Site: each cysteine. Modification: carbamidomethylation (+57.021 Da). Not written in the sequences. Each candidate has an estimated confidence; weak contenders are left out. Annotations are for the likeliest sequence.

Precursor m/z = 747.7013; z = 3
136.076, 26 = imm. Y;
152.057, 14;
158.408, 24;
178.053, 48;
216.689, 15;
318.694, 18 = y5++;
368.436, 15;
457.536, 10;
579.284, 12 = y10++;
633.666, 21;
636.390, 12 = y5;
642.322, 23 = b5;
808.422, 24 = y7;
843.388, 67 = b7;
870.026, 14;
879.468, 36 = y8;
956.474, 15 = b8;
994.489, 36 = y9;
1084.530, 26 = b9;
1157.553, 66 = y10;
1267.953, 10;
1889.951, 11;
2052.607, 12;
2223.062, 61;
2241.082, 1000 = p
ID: RQDIESNLQYDAGDKGIYR [0.90]
Modified residues: none
Chemical formula: C95H149N29O34
Theoretical neutral mass: 2240.0822 Da
Cleavages seen: 8 of 18
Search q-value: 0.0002
Protein's organism: Escherichia coli

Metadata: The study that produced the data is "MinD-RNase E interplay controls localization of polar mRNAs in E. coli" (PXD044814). This sample is of Escherichia coli origin. Minicells purified and lysed; anti-GFP pull-down of MS2-GFP-bound mRNA-protein complexes; on-bead trypsin digestion, C18 stage tips; nano-UPLC (Easy-nLC1000) 240-min gradient on Q Exactive Plus, HCD; MaxQuant/Perseus analysis. Sample conditions: strain: chi1488 (minicell-producing); material: minicells (cell poles); extract: anti-GFP pull-down of MS2-GFP-bound RNA, on-bead tryptic digest. The protein sample was treated with trypsin for digestion. MS used: Q Exactive Plus. Processing: isotope clusters collapsed and converted to charge 1; other peaks left as measured.